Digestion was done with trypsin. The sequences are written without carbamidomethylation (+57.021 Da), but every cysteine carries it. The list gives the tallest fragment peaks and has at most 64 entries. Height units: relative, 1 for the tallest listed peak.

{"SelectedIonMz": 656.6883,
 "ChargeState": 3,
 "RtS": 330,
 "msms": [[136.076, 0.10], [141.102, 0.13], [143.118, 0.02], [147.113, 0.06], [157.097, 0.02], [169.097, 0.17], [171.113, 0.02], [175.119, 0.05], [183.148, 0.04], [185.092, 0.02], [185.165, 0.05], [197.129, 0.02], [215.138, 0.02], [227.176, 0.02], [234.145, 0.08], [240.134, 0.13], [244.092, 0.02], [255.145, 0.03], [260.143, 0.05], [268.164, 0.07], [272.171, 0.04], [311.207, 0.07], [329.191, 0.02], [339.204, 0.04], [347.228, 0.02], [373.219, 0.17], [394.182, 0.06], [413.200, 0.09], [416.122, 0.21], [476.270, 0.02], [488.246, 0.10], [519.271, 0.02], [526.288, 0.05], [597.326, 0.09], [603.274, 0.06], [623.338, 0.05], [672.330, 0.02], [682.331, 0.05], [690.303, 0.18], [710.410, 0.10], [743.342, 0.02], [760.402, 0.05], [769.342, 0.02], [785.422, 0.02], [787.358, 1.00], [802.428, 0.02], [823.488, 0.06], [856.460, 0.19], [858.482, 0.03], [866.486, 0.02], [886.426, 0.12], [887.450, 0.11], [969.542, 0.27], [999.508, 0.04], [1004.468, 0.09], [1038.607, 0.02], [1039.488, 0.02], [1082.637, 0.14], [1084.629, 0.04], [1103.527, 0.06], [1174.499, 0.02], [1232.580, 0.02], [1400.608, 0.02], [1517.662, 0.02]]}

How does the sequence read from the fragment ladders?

A neutral mass of 1967.043 Da follows from the precursor at m/z 656.6883 with charge 3+.

y fragments, read from the C-terminus, starting with one water and one proton (19.018):
y1 175.119: +156.101 = R
y2 272.171: +97.052 = P
y3 373.219: +101.048 = T
y4 488.246: +115.027 = D
y5 603.274: +115.028 = D
y6 690.303: +87.029 = S
y7 787.358: +97.055 = P
y8 886.426: +99.068 = V
y9 999.508: +113.082 = L/I
From the last y ion up to MH+: 968.54 = a gap that this step does not resolve

b ladder, read from the N-terminal end, beginning with a proton (1.007):
b2 260.143: +259.136 = a mass that would fit K + M
b(n) 785.422: +525.279 = a gap that this step does not resolve
b(n) 856.460: +71.038 = A
b(n) 969.542: +113.082 = L/I
b(n) 1082.637: +113.095 = L/I

Sequence with mass gaps: [259.136][525.279]ALLVPSDDTPR. Mass does not tell L from I, so L stands for either.

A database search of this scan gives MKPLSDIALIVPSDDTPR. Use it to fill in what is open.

MK weighs 259.135, for the gap of 259.136.
PLSDI weighs 525.280, for the gap of 525.279.
Peptide mass: 1967.040 Da (calculated).

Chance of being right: 0.99
Marked peaks:
175.119,y1+
272.171,y2+
373.219,y3+
488.246,y4+
603.274,y5+
690.303,y6+
787.358,y7+
394.182,y7++
886.426,y8+
999.508,y9+
260.143,b2+
785.422,b7+
856.460,b8+
969.542,b9+
1082.637,b10+
255.145,y2-NH3+
769.342,y7-H2O+
476.270,b9-H2O++
157.097,internal PS-CO
185.092,internal PS
197.129,internal VP
227.176,internal LI
413.200,internal PLSD
526.288,internal PLSDI
597.326,internal PLSDIA